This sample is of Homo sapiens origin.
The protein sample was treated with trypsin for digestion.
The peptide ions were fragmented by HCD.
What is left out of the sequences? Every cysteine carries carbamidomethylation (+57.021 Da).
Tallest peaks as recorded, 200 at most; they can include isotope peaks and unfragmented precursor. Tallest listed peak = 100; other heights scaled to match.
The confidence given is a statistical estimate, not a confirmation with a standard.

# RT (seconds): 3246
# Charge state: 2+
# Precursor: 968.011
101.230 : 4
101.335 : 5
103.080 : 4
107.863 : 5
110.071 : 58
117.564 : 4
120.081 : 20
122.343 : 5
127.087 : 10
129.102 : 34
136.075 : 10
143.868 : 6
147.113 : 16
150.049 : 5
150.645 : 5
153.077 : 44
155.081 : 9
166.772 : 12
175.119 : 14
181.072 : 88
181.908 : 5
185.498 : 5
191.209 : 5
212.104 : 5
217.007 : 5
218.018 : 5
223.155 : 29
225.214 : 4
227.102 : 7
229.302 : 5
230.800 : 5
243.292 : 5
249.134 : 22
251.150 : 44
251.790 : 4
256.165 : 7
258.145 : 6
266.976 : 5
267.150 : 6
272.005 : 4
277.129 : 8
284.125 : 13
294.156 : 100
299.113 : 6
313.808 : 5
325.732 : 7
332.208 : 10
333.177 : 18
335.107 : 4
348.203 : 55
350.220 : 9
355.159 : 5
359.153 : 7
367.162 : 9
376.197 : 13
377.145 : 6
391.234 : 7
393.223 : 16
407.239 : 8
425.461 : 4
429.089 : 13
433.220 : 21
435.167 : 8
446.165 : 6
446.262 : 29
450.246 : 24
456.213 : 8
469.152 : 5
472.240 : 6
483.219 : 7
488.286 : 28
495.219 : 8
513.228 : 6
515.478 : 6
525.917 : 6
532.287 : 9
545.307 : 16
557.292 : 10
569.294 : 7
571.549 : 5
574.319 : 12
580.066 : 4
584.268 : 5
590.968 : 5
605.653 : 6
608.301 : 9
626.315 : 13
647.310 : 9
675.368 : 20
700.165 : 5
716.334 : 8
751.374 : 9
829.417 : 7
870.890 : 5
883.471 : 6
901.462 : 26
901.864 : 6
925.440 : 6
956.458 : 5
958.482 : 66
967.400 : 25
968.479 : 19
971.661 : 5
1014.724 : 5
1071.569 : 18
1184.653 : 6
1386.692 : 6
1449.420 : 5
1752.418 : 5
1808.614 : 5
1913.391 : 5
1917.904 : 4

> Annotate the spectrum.
147.11 y1+
333.18 y3+
446.26 y4+
574.32 y5+
675.37 y6+
901.46 y8+
958.48 y9+
1071.57 y10+
1184.65 y11+
181.07 b1+
294.16 b2+
393.22 b3+
450.25 b4+
751.37 b7+
129.10 y1-H2O+
258.15 y2-H2O+
557.29 y5-NH3+
153.08 a1+
127.09 int GP-CO
155.08 int GP
227.10 int PE
256.17 int VGV
284.13 int GPE
359.15 int ETQ
472.24 int ETQI
569.29 int PETQI
626.32 int PETQIG
110.07 imm. H

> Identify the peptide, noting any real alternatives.
- (carb)-HLVGVDSLIGPETQIGEK	0.99

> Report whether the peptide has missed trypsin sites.
None were missed.